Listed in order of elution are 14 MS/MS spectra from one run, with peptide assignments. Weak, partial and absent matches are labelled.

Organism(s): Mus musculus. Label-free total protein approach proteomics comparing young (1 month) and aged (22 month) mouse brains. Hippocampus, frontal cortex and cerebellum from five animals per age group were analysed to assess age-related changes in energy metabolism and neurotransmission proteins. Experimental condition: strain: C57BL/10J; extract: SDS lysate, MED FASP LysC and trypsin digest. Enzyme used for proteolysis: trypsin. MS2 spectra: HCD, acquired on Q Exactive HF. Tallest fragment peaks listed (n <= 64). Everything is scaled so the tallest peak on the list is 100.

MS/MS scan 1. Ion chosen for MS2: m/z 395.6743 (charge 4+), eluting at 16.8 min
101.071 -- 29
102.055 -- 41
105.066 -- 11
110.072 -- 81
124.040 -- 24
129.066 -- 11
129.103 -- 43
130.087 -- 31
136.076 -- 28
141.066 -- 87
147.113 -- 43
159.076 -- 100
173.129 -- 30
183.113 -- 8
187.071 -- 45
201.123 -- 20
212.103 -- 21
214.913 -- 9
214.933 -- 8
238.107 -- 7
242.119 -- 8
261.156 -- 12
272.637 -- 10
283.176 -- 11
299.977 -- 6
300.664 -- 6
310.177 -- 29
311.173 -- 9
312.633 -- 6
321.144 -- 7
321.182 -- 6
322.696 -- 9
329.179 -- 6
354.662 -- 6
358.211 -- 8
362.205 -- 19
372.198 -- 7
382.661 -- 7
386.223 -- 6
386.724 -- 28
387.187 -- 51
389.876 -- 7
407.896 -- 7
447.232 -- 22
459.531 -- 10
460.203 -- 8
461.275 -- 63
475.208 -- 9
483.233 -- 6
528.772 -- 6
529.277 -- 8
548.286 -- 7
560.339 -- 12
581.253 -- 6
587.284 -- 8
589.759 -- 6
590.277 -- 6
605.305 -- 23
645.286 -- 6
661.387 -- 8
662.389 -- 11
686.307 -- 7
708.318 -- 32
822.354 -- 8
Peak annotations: y1 +K = 147.113, y2 +Y = 310.177, y3 +H = 447.232, y4 +T = 548.286, y5 +G = 605.305, y6 +C = 708.318, y6^2+ = 354.662, y7 +N = 822.354, y8^2+ +P = 460.203, y10^2+ +RC = 589.759, b2 +GE = 187.071, y1-H2O = 129.103, y1-NH3 = 130.087, y5-H2O = 587.284, y10-NH3^2+ = 581.253, y11-NH3^2+ = 645.286, a2 = 159.076, internal-PN = 212.103, internal-SQR = 372.198, internal-SQRC = 475.208, immonium Q = 101.071, immonium E = 102.055, immonium H = 110.072, immonium Y = 136.076
Suggested sequence: GESQRCPNCGTHYK
Confidence: very high
Chemical formula: C63H98N22O22S2
Precursor mass error: +0.9 ppm
Observed mass: 1578.668 Da
Apparently also in the isolation window: GATVVTGGK/2 at m/z 395.23, with b2 = 129.066, y3 = 261.156, y4 = 362.205, y5 = 461.275, y6 = 560.339, y7 = 661.387

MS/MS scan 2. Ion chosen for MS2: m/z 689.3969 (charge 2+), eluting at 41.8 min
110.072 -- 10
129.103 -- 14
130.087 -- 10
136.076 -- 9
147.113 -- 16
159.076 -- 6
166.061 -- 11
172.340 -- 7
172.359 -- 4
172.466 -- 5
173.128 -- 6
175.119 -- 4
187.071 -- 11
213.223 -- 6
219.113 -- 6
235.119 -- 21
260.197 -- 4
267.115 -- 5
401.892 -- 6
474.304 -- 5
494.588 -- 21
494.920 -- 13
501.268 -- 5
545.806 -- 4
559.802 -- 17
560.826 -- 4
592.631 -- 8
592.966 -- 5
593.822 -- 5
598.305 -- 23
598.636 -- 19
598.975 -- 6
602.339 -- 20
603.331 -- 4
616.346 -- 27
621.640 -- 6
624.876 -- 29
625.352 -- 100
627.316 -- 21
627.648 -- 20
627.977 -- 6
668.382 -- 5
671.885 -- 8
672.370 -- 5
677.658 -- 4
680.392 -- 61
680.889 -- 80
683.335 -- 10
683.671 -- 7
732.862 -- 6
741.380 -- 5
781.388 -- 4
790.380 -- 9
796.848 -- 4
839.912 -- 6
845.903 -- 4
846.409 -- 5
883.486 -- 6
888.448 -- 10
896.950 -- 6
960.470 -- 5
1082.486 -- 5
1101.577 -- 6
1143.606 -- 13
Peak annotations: y1 +K = 147.113, y2 +I = 260.197, y10^2+ = 624.876, b9^2+ = 559.802, b10^2+ +I = 616.346, y1-H2O = 129.103, y1-NH3 = 130.087, b9-NH3 = 1101.577, precursor-H2O^2+ = 680.392, precursor-NH3^2+ = 680.889, immonium Y = 136.076
Suggested sequence: ELRREISYAIK
Confidence: high
Chemical formula: C61H104N18O18
Precursor mass error: +1.2 ppm
Observed mass: 1376.779 Da

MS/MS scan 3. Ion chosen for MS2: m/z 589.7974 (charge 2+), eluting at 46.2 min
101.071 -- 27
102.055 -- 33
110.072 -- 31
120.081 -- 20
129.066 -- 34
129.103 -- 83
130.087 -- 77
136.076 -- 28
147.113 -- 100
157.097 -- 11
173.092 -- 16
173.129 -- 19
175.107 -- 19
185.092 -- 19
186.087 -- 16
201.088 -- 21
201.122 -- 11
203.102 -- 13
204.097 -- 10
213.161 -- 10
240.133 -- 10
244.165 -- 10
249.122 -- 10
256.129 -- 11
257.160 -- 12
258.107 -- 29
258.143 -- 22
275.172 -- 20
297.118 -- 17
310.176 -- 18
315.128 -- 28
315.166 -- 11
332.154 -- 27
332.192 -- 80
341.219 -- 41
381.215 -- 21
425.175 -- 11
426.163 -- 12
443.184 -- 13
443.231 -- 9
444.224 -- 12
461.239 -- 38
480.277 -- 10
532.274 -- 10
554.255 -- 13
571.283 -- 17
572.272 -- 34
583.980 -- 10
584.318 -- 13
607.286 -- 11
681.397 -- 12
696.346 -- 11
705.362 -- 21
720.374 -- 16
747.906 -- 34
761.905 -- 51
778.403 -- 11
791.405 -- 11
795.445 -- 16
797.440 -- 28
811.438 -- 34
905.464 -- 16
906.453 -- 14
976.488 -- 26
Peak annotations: y1 +K = 147.113, y2 +P = 244.165, y3 +P = 341.219, y4 +C = 444.224, y5 +Y = 607.286, y6 +I = 720.374, y7 +A = 791.405, y8 +N = 905.464, y9 +A = 976.488, b2 +TT = 203.102, y1-H2O = 129.103, y1-NH3 = 130.087, b2-H2O = 185.092, b3-H2O = 256.129, a2 = 175.107, immonium Y = 136.076
Suggested sequence: TTANAIYCPPK
Confidence: very high
Chemical formula: C52H83N13O16S
Precursor mass error: +0.1 ppm
Protein's organism: Mus musculus
Observed mass: 1177.580 Da

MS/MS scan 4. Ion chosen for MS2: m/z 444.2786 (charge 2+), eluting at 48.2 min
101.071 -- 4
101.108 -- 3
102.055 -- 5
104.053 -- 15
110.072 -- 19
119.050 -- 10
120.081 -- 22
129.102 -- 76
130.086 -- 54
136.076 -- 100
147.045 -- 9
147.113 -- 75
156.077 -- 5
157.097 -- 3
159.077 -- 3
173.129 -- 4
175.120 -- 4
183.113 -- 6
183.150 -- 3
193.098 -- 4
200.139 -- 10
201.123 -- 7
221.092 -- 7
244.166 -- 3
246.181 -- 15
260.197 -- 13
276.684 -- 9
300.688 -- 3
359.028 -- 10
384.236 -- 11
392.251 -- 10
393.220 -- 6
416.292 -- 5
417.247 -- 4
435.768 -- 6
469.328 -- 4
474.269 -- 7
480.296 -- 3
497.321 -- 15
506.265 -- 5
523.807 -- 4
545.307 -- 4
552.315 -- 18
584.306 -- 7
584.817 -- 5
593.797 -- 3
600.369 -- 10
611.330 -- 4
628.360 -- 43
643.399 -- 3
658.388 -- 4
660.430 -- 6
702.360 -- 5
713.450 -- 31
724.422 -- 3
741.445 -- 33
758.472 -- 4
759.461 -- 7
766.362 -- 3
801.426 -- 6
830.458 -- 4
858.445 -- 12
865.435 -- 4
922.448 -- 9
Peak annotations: y1 +K = 147.113, y2 +L = 260.197, y5 +RIM = 660.430, b3 +NLR = 384.236, b4 +I = 497.321, b5 +M = 628.360, b6 +L = 741.445, y1-H2O = 129.102, y1-NH3 = 130.086, y5-NH3 = 643.399, b4-NH3 = 480.296, b5-NH3 = 611.330, b6-NH3 = 724.422, a2 = 200.139, a4 = 469.328, a5 = 600.369, a6 = 713.450, precursor-NH3^2+ = 435.768, immonium K = 101.108, immonium M = 104.053
Suggested sequence: NLRIMLK
Confidence: low
Other candidates: NLRLMLK (low)
Leucine and isoleucine cannot be told apart here.
Observed mass: 886.543 Da

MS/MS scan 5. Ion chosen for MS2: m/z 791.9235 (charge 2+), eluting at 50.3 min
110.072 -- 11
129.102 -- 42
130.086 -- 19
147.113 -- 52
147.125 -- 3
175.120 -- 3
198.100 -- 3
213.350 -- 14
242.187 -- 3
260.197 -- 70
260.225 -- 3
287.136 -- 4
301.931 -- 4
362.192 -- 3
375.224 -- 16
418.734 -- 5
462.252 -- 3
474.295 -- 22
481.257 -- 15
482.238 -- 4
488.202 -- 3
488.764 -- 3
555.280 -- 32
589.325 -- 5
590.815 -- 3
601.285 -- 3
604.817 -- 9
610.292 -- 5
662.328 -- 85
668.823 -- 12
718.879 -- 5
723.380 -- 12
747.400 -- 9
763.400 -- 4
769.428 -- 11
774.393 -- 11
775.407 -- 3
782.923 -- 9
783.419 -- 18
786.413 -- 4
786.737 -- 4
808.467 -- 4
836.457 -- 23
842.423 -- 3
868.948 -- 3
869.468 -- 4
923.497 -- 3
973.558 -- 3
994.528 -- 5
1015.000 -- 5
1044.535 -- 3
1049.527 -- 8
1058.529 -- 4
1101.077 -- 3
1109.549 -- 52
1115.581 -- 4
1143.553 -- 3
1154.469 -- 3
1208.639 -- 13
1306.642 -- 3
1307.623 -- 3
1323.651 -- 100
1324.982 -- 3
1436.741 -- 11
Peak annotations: y1 +K = 147.113, y2 +I = 260.197, y3 +D = 375.224, y4 +V = 474.295, y5 +D = 589.325, y7 +SA = 747.400, y9 +LL = 973.558, b4 = 482.238, b5 +Q = 610.292, b6 +L = 723.380, b7 +L = 836.457, b7^2+ = 418.734, b8 +S = 923.497, b8^2+ = 462.252, b9 +A = 994.528, b10 +D = 1109.549, b10^2+ = 555.280, b11 +V = 1208.639, b11^2+ = 604.817, b12 +D = 1323.651, b12^2+ = 662.328, b13 +I = 1436.741, b13^2+ = 718.879, y1-H2O = 129.102, y1-NH3 = 130.086, y2-H2O = 242.187, b9-H2O^2+ = 488.764, b12-NH3 = 1306.642, a7 = 808.467, precursor-H2O^2+ = 782.923, precursor-NH3^2+ = 783.419, immonium H = 110.072
Suggested sequence: MRGHQLLSADVDIK
Confidence: very high
Chemical formula: C67H115N21O21S
Precursor mass error: +1.7 ppm
Protein's organism: Mus musculus
Observed mass: 1581.832 Da

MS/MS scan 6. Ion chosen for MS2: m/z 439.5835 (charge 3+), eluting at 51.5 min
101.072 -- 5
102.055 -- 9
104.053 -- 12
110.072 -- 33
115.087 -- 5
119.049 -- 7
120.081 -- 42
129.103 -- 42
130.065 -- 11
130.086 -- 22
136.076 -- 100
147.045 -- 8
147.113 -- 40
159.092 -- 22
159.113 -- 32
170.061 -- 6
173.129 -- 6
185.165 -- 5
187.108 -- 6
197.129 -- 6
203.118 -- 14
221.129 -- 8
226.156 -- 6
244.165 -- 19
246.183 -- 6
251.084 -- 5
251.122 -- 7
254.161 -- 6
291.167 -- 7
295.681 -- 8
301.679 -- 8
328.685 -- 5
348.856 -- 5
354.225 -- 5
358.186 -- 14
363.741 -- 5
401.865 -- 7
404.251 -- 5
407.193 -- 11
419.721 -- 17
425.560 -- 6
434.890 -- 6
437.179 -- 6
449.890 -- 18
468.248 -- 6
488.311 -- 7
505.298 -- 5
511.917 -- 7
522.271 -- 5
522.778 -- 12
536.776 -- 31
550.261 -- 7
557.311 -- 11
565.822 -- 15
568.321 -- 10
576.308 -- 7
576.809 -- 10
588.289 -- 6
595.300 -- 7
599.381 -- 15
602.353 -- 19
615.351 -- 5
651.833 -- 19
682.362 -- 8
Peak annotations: y1 +K = 147.113, y2 +V = 246.183, y4 +EL = 488.311, y9^2+ = 565.822, y10^2+ +V = 615.351, b2 +SV = 187.108, b5 +RPQ = 568.321, b6 +N = 682.362, y1-H2O = 129.103, y1-NH3 = 130.086, y9-NH3^2+ = 557.311, b10-H2O^2+ = 576.809, a2 = 159.113, immonium Q = 101.072, immonium E = 102.055, immonium F = 120.081
Suggested sequence: SVRPQNFELVK
Confidence: very high
Chemical formula: C59H97N17O17
Precursor mass error: +2.9 ppm
Protein's organism: Mus musculus
Observed mass: 1315.729 Da
Apparently also in the isolation window: YPDSHLPTLGSK/3 at m/z 438.90, with y3 = 291.167, y4 = 404.251, y5 = 505.298, y6 = 602.353

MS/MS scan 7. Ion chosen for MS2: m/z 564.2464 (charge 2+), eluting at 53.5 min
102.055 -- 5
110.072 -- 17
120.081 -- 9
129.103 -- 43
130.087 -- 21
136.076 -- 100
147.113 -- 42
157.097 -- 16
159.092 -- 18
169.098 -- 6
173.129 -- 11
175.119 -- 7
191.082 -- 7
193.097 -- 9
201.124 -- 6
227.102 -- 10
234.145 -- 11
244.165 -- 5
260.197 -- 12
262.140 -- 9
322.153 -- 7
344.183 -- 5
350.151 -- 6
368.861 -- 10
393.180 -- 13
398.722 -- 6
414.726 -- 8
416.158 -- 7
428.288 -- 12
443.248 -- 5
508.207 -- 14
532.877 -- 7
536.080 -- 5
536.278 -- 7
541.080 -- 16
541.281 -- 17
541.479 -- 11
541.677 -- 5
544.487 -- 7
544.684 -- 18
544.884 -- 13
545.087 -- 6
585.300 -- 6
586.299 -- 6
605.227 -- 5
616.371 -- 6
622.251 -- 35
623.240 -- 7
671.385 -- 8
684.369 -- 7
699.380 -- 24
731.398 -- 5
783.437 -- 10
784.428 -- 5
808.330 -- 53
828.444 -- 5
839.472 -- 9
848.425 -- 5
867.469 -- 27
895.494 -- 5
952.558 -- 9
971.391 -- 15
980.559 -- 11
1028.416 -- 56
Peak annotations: y1 +K = 147.113, y2 +D = 262.140, y3 +M = 393.180, y4 +D = 508.207, y5 +N = 622.251, y6 +W = 808.330, y7 +Y = 971.391, y8 +G = 1028.416, b2 +VG = 157.097, y1-NH3 = 130.087, y5-NH3 = 605.227, a2 = 129.103, internal-YW-CO = 322.153, internal-YW = 350.151, internal-WND = 416.158, immonium Y = 136.076, immonium W = 159.092
Suggested sequence: VGYWNDMDK
Confidence: very high
Chemical formula: C50H70N12O16S
Precursor mass error: +2.6 ppm
Observed mass: 1126.478 Da
Apparently also in the isolation window: ERGGVSLPALK/2 at m/z 563.83, with y2 = 260.197, y4 = 428.288, b6 = 586.299, b7 = 699.380, b9 = 867.469, b10 = 980.559

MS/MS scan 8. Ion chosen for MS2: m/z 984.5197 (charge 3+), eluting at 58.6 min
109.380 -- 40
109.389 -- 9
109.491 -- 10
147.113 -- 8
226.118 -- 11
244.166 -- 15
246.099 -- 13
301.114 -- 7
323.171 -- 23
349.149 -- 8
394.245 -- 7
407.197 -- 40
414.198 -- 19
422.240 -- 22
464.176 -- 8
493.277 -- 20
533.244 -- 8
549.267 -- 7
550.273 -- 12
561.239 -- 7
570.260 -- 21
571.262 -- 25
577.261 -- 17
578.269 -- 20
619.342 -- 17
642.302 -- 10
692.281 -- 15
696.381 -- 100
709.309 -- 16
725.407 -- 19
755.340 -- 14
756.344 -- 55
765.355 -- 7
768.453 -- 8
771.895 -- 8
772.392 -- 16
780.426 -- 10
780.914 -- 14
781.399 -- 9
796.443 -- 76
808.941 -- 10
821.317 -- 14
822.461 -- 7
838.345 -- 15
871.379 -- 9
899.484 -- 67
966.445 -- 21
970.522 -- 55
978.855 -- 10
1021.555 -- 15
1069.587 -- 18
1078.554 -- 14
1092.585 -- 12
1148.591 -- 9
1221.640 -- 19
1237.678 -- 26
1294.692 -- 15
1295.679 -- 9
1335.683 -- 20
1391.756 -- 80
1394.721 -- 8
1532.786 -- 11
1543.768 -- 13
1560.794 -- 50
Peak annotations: y1 +K = 147.113, y2 +P = 244.166, y9 = 899.484, y10 +A = 970.522, y11 +V = 1069.587, y13 +PA = 1237.678, y13^2+ = 619.342, y14 +G = 1294.692, y15 +P = 1391.756, y15^2+ = 696.381, y17^2+ +PA = 780.426, y18^2+ +G = 808.941, y23^2+ = 1078.554, b7 = 725.407, b8 +A = 796.443, b10 +PQ = 1021.555, b11 +A = 1092.585, b12 +E = 1221.640, b13 +N = 1335.683, b16 +GPA = 1560.794, b16-NH3 = 1543.768, b16-H2O^2+ = 771.895, b16-NH3^2+ = 772.392, a8 = 768.453, a16 = 1532.786, internal-PQ = 226.118, internal-ENG = 301.114, internal-GPAP = 323.171, internal-PGPAV = 422.240, internal-PGPAVA = 493.277
Suggested sequence: ALQRQGAAPQAENGPAPGPAVAPSVATEAPK
Confidence: very high
Chemical formula: C127H207N39O42
Precursor mass error: +3.8 ppm
Protein's organism: Mus musculus
Observed mass: 2950.537 Da

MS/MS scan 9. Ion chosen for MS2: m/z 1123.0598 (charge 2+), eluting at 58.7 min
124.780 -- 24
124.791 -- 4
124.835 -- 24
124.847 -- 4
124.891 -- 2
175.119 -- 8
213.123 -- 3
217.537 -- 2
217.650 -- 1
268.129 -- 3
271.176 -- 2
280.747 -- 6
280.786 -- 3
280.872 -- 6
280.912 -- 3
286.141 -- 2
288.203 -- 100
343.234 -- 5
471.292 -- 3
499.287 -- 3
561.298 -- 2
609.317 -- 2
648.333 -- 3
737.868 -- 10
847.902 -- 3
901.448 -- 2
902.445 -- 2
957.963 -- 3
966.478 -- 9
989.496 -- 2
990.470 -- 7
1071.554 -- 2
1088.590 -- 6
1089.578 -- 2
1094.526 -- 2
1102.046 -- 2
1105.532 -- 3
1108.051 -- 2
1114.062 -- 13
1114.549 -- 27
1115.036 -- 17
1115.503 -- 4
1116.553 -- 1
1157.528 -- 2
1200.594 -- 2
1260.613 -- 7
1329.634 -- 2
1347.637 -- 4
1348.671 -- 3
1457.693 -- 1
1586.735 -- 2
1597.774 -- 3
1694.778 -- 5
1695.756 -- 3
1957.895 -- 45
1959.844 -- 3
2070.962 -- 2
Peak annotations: y1 +R = 175.119, y2 +L = 288.203, y5 +SAD = 561.298, y6 +S = 648.333, y10 = 1088.590, y11^2+ +E = 609.317, y13^2+ +QE = 737.868, y16^2+ +SIE = 902.445, y17^2+ +Q = 966.478, b10 = 1157.528, b14 = 1597.774, b18 = 1957.895, b19 +L = 2070.962, y2-NH3 = 271.176, y8-NH3 = 901.448, y10-NH3 = 1071.554, y11-NH3 = 1200.594, y12-NH3 = 1329.634, y13-NH3 = 1457.693, y14-NH3 = 1586.735, y17-NH3^2+ = 957.963, precursor-H2O^2+ = 1114.062, precursor-NH3^2+ = 1114.549
Suggested sequence: AIEQSIEQEEGLNRSSADLR
Confidence: high
Chemical formula: C91H153N29O37
Precursor mass error: +3.0 ppm
Protein's organism: Mus musculus
Observed mass: 2244.105 Da

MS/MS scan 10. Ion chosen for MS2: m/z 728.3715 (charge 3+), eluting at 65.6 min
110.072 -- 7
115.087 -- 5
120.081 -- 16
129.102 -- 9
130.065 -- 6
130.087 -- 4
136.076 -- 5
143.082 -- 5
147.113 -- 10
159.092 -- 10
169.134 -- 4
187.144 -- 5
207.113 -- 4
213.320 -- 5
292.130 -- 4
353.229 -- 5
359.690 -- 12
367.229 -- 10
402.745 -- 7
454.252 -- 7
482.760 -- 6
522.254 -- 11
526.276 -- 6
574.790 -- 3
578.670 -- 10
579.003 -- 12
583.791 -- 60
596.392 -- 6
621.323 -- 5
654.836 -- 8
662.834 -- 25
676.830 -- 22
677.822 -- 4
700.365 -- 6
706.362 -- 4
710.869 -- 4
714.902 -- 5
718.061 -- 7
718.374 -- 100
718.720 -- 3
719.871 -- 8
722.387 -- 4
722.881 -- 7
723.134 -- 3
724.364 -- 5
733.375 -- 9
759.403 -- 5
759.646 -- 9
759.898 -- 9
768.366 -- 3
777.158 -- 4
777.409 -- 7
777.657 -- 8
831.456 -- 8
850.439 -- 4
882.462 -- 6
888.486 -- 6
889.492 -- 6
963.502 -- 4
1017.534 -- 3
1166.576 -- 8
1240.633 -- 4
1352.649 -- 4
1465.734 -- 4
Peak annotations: y1 +K = 147.113, y6 = 522.254, y7 +V = 621.323, y8 +P = 718.374, y8^2+ = 359.690, y9 +I = 831.456, y10 +W = 1017.534, b6 = 596.392, b7^2+ +H = 367.229, b8^2+ +A = 402.745, b9^2+ +C = 454.252, b10^2+ +G = 482.760, b11^2+ +S = 526.276, b12 +D = 1166.576, b12^2+ = 583.791, b13 +W = 1352.649, b13^2+ = 676.830, b14 +I = 1465.734, b14^2+ = 733.375, y1-H2O = 129.102, y1-NH3 = 130.087, y8-H2O = 700.365, b9-H2O = 889.492, b12-H2O^2+ = 574.790, b14-H2O^2+ = 724.364, internal-AA-CO = 115.087, internal-AA = 143.082, immonium H = 110.072, immonium W = 159.092
Suggested sequence: LAARLAHACGSDWIPVGSSGSK
Confidence: very high
Chemical formula: C94H151N29O29S
Precursor mass error: -1.2 ppm
Protein's organism: Mus musculus
Observed mass: 2182.093 Da

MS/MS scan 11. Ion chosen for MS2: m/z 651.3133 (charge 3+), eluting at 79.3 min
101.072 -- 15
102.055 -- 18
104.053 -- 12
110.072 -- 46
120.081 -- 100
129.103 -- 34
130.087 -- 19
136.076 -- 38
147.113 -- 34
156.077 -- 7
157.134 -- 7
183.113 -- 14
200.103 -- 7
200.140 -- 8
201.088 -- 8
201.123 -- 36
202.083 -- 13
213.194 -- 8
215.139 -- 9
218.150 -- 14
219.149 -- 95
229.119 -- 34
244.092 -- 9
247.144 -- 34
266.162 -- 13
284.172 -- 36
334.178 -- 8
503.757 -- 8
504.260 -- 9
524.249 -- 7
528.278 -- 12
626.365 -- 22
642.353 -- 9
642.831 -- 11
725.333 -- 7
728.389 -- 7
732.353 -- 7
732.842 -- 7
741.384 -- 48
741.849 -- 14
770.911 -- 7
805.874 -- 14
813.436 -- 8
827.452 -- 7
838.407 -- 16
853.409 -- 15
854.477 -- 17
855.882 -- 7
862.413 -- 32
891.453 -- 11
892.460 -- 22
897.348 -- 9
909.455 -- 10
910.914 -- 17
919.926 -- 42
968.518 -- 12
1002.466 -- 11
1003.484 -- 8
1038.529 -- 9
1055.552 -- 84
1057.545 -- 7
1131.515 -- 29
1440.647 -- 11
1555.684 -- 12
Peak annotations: y1 +K = 147.113, y2 +H = 284.172, y3^2+ +D = 200.103, y7 = 897.348, y13^2+ = 805.874, y14^2+ +L = 862.413, y15^2+ +D = 919.926, b2 +ID = 229.119, b7 = 813.436, y1-H2O = 129.103, y1-NH3 = 130.087, y2-H2O = 266.162, y12-H2O^2+ = 732.353, y12-NH3^2+ = 732.842, y14-H2O^2+ = 853.409, y15-H2O^2+ = 910.914, a2 = 201.123, immonium E = 102.055, immonium M = 104.053, immonium H = 110.072, immonium Y = 136.076
Suggested sequence: IDLEVRSLETCMYDHK
Confidence: very high
Chemical formula: C83H134N22O28S2
Precursor mass error: +0.1 ppm
Protein's organism: Mus musculus
Observed mass: 1950.918 Da

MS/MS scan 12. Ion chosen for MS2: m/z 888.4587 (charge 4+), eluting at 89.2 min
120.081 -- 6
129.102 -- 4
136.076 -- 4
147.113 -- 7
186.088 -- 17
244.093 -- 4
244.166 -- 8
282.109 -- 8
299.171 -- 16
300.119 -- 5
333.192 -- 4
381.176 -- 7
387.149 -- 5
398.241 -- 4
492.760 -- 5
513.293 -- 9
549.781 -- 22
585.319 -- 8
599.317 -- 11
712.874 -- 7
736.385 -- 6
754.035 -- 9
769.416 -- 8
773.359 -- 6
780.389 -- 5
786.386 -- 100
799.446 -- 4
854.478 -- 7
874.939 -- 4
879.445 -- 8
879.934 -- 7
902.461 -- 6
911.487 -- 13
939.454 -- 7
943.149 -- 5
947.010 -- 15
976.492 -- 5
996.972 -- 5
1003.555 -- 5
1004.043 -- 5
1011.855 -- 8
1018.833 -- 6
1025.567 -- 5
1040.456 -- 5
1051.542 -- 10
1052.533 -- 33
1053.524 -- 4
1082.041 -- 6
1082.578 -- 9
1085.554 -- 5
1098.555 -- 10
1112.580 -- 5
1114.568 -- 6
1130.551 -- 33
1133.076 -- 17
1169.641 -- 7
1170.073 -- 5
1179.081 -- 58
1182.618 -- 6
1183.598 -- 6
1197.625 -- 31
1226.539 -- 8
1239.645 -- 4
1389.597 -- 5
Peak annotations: y1 +K = 147.113, y2 +W = 333.192, y11 = 1239.645, y14^2+ +AGG = 712.874, y15^2+ +I = 769.416, y17^2+ +GL = 854.478, y18^2+ +N = 911.487, y19^2+ +A = 947.010, y20^2+ +L = 1003.555, y30^3+ = 1011.855, b15^2+ = 773.359, y1-H2O = 129.102, b4-H2O = 387.149
Suggested sequence: DTSTIGQERVDSANALANGLIAGGHAARATVAEWK
Confidence: high
Chemical formula: C150H244N48O52
Precursor mass error: +3.7 ppm
Protein's organism: Mus musculus
Observed mass: 3549.806 Da
Apparently also in the isolation window: DPSVTQVTRNVPPGLDEYNPFSDSRTPPPGSVK/4 at m/z 889.20, with b3 = 300.119, y10 = 1025.567, b10 = 1098.555, b11 = 1197.625

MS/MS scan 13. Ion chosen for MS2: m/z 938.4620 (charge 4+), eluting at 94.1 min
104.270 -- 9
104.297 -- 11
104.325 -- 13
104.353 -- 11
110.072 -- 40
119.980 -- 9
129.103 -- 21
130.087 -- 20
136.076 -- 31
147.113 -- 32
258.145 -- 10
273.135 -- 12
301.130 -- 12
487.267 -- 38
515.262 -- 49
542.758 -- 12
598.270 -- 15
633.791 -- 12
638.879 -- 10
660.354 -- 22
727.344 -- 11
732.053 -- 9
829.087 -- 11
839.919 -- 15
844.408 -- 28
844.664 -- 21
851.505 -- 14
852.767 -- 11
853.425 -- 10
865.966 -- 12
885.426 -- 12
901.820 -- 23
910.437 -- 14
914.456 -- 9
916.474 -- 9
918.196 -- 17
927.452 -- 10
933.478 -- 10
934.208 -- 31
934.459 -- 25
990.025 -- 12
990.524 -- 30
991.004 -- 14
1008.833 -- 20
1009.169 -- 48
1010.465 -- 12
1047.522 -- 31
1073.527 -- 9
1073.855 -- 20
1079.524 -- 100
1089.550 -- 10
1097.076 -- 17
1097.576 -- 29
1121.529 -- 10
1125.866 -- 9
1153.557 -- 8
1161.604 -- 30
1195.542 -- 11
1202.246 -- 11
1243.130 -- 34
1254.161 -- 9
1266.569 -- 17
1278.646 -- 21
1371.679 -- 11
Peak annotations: y1 +K = 147.113, y14^2+ = 865.966, y16^2+ +FT = 990.025, y16^3+ = 660.354, y18^2+ +VD = 1097.076, y19^2+ +E = 1161.604, y20^2+ +Y = 1243.130, y20^3+ = 829.087, y21^2+ +A = 1278.646, y21^3+ = 852.767, y23^3+ +GQ = 914.456, y26^3+ +GPE = 1008.833, y28^3+ +PD = 1079.524, b4 = 515.262, b6 +PD = 727.344, b9 +GPE = 1010.465, b11 +GQ = 1195.542, b11^2+ = 598.270, b12 +A = 1266.569, b12^2+ = 633.791, b29^3+ = 1121.529, b31^3+ +LE = 1202.246, y1-H2O = 129.103, y1-NH3 = 130.087, y2-H2O = 258.145, a4 = 487.267, precursor-NH3^4+ = 934.208, internal-YH-CO = 273.135, internal-YH = 301.130, immonium H = 110.072, immonium Y = 136.076, precursor-NH3^4+ isotope = 934.459, y26^3+ isotope = 1009.169, y18^2+ isotope = 1097.576
Suggested sequence: ITYHPDGPEGQAYEVDFTPPFRRISMVEELEK
Confidence: high
Chemical formula: C169H252N42O53S
Precursor mass error: +4.1 ppm
Protein's organism: Mus musculus
Observed mass: 3749.819 Da

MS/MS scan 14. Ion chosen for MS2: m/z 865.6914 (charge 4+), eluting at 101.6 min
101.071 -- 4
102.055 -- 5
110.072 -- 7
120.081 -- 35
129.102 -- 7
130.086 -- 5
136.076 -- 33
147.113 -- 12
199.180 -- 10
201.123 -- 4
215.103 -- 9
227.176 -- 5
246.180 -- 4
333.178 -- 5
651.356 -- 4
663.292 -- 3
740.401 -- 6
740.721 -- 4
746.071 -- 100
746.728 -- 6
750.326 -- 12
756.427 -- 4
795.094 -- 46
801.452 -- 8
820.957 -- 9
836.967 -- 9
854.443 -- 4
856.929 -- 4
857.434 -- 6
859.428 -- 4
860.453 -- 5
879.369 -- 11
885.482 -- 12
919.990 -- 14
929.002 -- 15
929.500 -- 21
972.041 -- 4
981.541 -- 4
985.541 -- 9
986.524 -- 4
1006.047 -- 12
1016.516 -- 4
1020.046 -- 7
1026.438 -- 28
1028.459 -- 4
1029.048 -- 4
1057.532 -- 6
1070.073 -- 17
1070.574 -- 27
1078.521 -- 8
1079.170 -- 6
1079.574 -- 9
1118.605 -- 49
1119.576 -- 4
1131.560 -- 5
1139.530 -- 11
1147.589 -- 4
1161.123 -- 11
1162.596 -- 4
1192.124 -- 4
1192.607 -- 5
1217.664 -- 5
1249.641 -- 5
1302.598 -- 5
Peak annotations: y1 +K = 147.113, y3 +GE = 333.178, y6 +NSE = 663.292, y7 +S = 750.326, y8 +E = 879.369, y9 +F = 1026.438, y10 +I = 1139.530, y11 +Y = 1302.598, b14^2+ = 756.427, b15^2+ +E = 820.957, b16^2+ +E = 885.482, b17^2+ +S = 929.002, b18^2+ +L = 985.541, b19^2+ +S = 1029.048, b20^2+ +T = 1079.574, b21^2+ +Y = 1161.123, b22^2+ +I = 1217.664, y1-H2O = 129.102, y1-NH3 = 130.086, b17-H2O^2+ = 919.990, b19-H2O^2+ = 1020.046, b20-H2O^2+ = 1070.574, internal-SL = 201.123, immonium E = 102.055, immonium F = 120.081, immonium Y = 136.076, b17^2+ isotope = 929.500
Suggested sequence: RLVGFVIRVPESTGEESLSTYIFESNSEGEK
Confidence: high
Chemical formula: C152H239N39O53
Precursor mass error: +4.6 ppm
Protein's organism: Mus musculus
Observed mass: 3458.736 Da